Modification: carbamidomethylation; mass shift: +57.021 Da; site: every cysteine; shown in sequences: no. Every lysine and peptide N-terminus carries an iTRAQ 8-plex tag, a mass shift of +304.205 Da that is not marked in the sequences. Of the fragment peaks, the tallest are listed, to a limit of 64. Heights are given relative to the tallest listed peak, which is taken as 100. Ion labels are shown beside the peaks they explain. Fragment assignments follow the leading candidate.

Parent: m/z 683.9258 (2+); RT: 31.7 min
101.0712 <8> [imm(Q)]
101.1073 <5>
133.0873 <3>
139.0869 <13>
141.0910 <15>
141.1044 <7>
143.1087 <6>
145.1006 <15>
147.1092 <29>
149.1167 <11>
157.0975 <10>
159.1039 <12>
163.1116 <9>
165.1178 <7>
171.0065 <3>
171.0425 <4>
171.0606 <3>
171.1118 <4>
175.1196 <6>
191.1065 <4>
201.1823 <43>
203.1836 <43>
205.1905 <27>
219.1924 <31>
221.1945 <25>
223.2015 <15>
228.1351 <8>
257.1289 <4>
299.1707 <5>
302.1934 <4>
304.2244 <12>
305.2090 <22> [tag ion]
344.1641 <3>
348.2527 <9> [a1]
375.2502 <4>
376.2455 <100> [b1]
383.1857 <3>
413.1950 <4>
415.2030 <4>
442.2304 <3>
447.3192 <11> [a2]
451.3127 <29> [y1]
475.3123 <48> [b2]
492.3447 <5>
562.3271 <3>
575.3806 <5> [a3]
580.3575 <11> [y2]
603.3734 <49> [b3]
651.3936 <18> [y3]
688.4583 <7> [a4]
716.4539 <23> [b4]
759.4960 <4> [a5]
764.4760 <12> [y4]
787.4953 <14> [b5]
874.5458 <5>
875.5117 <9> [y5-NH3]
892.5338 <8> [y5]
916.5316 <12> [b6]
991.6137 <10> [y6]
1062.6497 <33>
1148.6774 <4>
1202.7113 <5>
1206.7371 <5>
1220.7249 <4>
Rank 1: AVQLAEK
Match probability: 99%
Theoretical neutral mass: 1365.8441 Da
Mass error: -5.2 ppm
Explained intensity: 47%
Cleavages seen: 6 of 6
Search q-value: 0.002
Residues whose order the peaks leave open: none

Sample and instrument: Species of origin: Capra hircus. Sample details: strain: Anhui white goat; material: ovary; itraq mix: prepubertal and pubertal ovaries. The peptides result from digestion with trypsin. Tandem mass spectra were obtained on Q Exactive HF.